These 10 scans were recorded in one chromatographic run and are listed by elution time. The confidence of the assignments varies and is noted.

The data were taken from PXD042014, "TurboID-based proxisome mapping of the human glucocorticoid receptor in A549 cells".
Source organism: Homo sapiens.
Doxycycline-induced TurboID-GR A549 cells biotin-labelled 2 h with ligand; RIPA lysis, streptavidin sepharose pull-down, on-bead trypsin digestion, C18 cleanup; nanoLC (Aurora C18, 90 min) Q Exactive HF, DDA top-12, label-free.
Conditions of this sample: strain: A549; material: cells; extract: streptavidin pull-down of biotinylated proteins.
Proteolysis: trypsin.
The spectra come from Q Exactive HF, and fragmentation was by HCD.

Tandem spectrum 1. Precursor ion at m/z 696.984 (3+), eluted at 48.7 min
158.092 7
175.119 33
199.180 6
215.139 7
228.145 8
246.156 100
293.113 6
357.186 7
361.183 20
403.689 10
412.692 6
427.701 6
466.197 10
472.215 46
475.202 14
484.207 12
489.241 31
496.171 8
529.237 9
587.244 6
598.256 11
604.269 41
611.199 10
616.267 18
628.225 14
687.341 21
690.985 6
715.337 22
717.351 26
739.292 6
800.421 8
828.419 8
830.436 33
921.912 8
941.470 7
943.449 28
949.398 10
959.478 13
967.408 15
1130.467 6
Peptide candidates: unidentified
Neutral mass: 2087.930 Da

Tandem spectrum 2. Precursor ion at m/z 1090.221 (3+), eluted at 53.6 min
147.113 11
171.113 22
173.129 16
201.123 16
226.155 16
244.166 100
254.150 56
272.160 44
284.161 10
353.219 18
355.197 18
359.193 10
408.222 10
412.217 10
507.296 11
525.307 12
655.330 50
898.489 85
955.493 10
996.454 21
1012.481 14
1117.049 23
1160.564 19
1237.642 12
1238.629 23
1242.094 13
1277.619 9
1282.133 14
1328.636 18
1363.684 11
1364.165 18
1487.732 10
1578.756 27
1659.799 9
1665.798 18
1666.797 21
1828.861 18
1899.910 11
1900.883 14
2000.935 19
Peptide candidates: {"GITVTAYSPLGSPDRPW[Dioxidation]AKPEDPSLLEDPK": "unlikely"}
Neutral mass: 3267.641 Da
Peak annotations:
- 147.113: y1
- 244.166: y2
- 359.193: y3
- 898.489: y8
- 955.493: y16^2
- 1238.629: y22^2
- 1282.133: y23^2
- 1363.684: y24^2
- 171.113: b2
- 272.160: b3
- 226.155: y2-H2O
- 254.150: b3-H2O
- 353.219: b4-H2O
- 525.307: b6-H2O
- 173.129: internal TV-CO
- 201.123: internal TV
- 355.197: internal KPE
- 655.330: internal PSLLED

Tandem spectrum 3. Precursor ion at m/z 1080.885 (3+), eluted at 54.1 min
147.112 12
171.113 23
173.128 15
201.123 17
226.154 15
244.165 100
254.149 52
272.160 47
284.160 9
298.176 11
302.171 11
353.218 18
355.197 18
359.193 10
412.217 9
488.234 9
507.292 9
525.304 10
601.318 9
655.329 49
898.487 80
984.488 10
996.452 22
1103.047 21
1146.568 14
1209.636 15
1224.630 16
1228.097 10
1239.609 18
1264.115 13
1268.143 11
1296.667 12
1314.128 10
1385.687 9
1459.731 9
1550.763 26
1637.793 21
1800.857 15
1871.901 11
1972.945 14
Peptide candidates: {"GITVTAYSPLGSPDRPW[Trp->Kynurenin]AKPEDPSLLEDPK": "unlikely"}
Neutral mass: 3239.633 Da
Peak annotations:
- 147.112: y1
- 244.165: y2
- 359.193: y3
- 488.234: y4
- 601.318: y5
- 898.487: y8
- 1239.609: y11
- 1224.630: y22^2
- 1268.143: y23^2
- 171.113: b2
- 272.160: b3
- 1264.115: b24^2
- 226.154: y2-H2O
- 254.149: b3-H2O
- 353.218: b4-H2O
- 525.304: b6-H2O
- 173.128: internal TV-CO
- 201.123: internal TV
- 284.160: internal TVT-H2O
- 298.176: internal SPL
- 302.171: internal TVT
- 355.197: internal KPE
- 655.329: internal PSLLED

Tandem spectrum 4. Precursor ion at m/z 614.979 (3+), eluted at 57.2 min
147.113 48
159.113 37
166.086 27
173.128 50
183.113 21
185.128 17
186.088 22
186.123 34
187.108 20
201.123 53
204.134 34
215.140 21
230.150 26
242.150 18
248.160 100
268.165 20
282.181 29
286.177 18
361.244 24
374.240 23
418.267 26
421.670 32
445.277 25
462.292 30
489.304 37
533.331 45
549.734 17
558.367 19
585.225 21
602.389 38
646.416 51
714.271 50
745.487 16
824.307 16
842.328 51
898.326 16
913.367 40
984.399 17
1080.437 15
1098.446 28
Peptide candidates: {"ISVM[Oxidation]GGEQAANVLATITK + an aluminium ion in place of three protons (+23.958 Da) (site open)": "probable"}
From protein: Methylcrotonoyl-CoA carboxylase beta chain, mitochondrial (MCCC2, Q9HCC0)
Taxon: Homo sapiens
Neutral mass: 1841.915 Da
Peak annotations:
- 147.113: y1
- 248.160: y2
- 361.244: y3
- 462.292: y4
- 533.331: y5
- 646.416: y6
- 745.487: y7
- 201.123: b2
- 714.271: b7
- 842.328: b8
- 913.367: b9
- 984.399: b10
- 1098.446: b11
- 230.150: y2-H2O
- 183.113: b2-H2O
- 282.181: b3-H2O
- 1080.437: b11-H2O
- 173.128: a2
- 159.113: internal SV-CO
- 185.128: internal LA
- 186.088: internal AN
- 187.108: internal SV
- 215.140: internal TI
- 268.165: internal LAT-H2O
- 286.177: internal LAT

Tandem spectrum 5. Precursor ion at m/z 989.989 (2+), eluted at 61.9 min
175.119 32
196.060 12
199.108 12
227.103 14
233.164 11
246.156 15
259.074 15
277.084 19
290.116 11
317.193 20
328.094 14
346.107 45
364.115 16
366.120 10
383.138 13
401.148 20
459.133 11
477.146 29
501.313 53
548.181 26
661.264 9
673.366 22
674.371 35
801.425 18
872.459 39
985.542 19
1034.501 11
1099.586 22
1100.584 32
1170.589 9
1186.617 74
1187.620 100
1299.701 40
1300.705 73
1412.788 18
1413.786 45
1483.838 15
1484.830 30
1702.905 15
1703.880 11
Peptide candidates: {"EM[Oxidation]SMALLSNLAQGDALAAR at M+1": "probable"}
Molecular formula: C81H140N24O29S2
Monoisotopic mass: 1976.9659 Da
Matched intensity: 84%
From protein: AT-rich interactive domain-containing protein 1B (ARID1B, Q8NFD5)
Taxon: Homo sapiens
Neutral mass: 1977.963 Da (M+1 peak)
Residues whose order the peaks leave open: E1-M2, G13-D14, A15-L16
Peak annotations:
- 175.119: y1
- 246.156: y2
- 317.193: y3
- 501.313: y5
- 673.366: y7
- 801.425: y8
- 872.459: y9
- 985.542: y10
- 1099.586: y11
- 1186.617: y12
- 1299.701: y13
- 1412.788: y14
- 1483.838: y15
- 277.084: b2
- 364.115: b3
- 259.074: b2-H2O
- 346.107: b3-H2O
- 477.146: b4-H2O
- 548.181: b5-H2O
- 661.264: b6-H2O
- 290.116: internal SMA
- 674.371: y7 M+1
- 1100.584: y11 M+1
- 1187.620: y12 M+1
- 1300.705: y13 M+1
- 1413.786: y14 M+1
- 1484.830: y15 M+1

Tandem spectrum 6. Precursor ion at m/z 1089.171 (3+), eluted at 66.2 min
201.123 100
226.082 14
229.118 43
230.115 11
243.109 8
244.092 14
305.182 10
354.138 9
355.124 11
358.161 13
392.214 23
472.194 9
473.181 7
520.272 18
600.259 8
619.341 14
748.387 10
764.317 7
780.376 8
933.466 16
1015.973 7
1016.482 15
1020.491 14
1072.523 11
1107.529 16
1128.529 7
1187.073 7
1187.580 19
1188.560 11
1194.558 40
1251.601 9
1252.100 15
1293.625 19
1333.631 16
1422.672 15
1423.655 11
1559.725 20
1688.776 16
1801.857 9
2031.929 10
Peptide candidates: {"DIENQYETQ[Deamidated]ITQIEHEVSSSGQEVQSSAK": "possible", "DIEN[Deamidated]QYETQITQIEHEVSSSGQEVQSSAK": "unlikely", "DIENQYETQITQ[Deamidated]IEHEVSSSGQEVQSSAK": "unlikely"}
From protein: Keratin, type I cytoskeletal 9 (KRT9, P35527)
Taxon: Homo sapiens
Neutral mass: 3264.491 Da
Peak annotations for the leading candidate:
- 305.182: y3
- 392.214: y4
- 520.272: y5
- 619.341: y6
- 748.387: y7
- 933.466: y9
- 1020.491: y10
- 1107.529: y11
- 1194.558: y12
- 1293.625: y13
- 1422.672: y14
- 1559.725: y15
- 780.376: y15^2
- 1688.776: y16
- 1801.857: y17
- 1015.973: y19^2
- 1072.523: y20^2
- 1187.580: y22^2
- 1252.100: y23^2
- 1333.631: y24^2
- 229.118: b2
- 358.161: b3
- 600.259: b5
- 1128.529: y21-NH3^2
- 201.123: a2
- 226.082: internal EN-H2O
- 230.115: internal TQ
- 243.109: internal NQ
- 244.092: internal EN
- 1016.482: y19^2 M+1

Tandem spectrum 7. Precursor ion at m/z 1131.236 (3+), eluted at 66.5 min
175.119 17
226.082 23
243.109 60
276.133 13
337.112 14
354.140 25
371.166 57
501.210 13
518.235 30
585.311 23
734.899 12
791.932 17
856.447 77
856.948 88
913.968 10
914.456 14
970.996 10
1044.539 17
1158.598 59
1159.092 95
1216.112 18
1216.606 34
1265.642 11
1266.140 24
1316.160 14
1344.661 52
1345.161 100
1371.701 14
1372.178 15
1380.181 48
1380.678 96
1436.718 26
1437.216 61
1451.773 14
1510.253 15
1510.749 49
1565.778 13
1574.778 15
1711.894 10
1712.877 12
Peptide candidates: not identified
Neutral mass: 3390.686 Da

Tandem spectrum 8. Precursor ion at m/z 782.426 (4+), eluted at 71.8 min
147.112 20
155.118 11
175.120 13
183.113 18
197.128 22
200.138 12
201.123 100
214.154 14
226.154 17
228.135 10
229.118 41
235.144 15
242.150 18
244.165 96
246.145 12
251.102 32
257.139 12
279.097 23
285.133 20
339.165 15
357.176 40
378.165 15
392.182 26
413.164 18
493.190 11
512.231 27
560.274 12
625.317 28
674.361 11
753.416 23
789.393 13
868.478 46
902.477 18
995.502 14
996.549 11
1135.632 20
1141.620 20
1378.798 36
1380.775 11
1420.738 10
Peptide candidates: {"N[Deamidated]LQLDYVDLYLIHFPVSVKPGEEVIPK": "possible"}
Neutral mass: 3125.675 Da
Peak annotations:
- 147.112: y1
- 244.165: y2
- 868.478: y8
- 1378.798: y13
- 229.118: b2
- 357.176: b3
- 226.154: y2-H2O
- 753.416: y7-H2O
- 339.165: b3-H2O
- 201.123: a2
- 197.128: internal PV
- 214.154: internal LQ-CO
- 242.150: internal LQ
- 251.102: internal DY-CO
- 257.139: internal HF-CO
- 279.097: internal DY
- 285.133: internal HF
- 378.165: internal DYV
- 392.182: internal LDY
- 413.164: internal PGEE
- 493.190: internal DYVD
- 512.231: internal PGEEV
- 625.317: internal PGEEVI

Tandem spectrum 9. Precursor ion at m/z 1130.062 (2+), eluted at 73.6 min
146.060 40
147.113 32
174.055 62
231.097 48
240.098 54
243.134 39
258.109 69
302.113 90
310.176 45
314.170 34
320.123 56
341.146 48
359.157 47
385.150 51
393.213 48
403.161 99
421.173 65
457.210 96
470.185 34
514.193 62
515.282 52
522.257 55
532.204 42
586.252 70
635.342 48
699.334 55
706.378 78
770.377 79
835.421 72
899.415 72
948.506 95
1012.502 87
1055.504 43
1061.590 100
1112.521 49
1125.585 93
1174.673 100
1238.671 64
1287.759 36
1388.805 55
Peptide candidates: {"EW[Trp->Kynurenin]TEQETLLLLEALEM[Oxidation]YK": "probable"}
Molecular formula: C101H159N21O35S
Monoisotopic mass: 2258.1028 Da
Matched intensity: 84%
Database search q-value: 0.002
Neutral mass: 2258.109 Da
Residues whose order the peaks leave open: E1-W2, E4-L8
Peak annotations:
- 147.113: y1
- 310.176: y2
- 457.210: y3
- 586.252: y4
- 699.334: y5
- 770.377: y6
- 899.415: y7
- 1012.502: y8
- 1125.585: y9
- 1238.671: y10
- 320.123: b2
- 421.173: b3
- 393.213: y3-CH4SO
- 522.257: y4-CH4SO
- 635.342: y5-CH4SO
- 706.378: y6-CH4SO
- 835.421: y7-CH4SO
- 948.506: y8-CH4SO
- 1061.590: y9-CH4SO
- 1174.673: y10-CH4SO
- 1287.759: y11-CH4SO
- 1388.805: y12-CH4SO
- 302.113: b2-H2O
- 403.161: b3-H2O
- 532.204: b4-H2O
- 231.097: internal TE
- 240.098: internal EQ-H2O
- 243.134: internal LE
- 258.109: internal EQ
- 314.170: internal LEA
- 341.146: internal TEQ-H2O
- 359.157: internal TEQ

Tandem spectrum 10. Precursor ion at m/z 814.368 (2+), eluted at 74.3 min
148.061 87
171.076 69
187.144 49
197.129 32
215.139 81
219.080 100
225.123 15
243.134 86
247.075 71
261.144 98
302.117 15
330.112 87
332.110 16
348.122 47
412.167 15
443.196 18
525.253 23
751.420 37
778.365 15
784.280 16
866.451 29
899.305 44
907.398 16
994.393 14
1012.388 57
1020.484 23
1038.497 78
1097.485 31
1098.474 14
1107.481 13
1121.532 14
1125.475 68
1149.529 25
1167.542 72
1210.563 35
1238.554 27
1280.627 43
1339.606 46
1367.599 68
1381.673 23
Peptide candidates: {"DMTLEGDDLILEIE plus a sodium ion in place of a proton (+21.982 Da), site not determined": "probable"}
From protein: Pyruvate carboxylase, mitochondrial (PC, P11498)
Taxon: Homo sapiens
Neutral mass: 1626.721 Da
Peak annotations:
- 148.061: y1
- 261.144: y2
- 412.167: y3
- 525.253: y4
- 751.420: y6
- 866.451: y7
- 1038.497: y9
- 1167.542: y10
- 1280.627: y11
- 1381.673: y12
- 247.075: b2
- 348.122: b3
- 1367.599: b12
- 243.134: y2-H2O
- 1020.484: y9-H2O
- 1149.529: y10-H2O
- 330.112: b3-H2O
- 443.196: b4-H2O
- 219.080: a2
- 1339.606: a12
- 187.144: internal TL-CO
- 197.129: internal TL-H2O
- 215.139: internal TL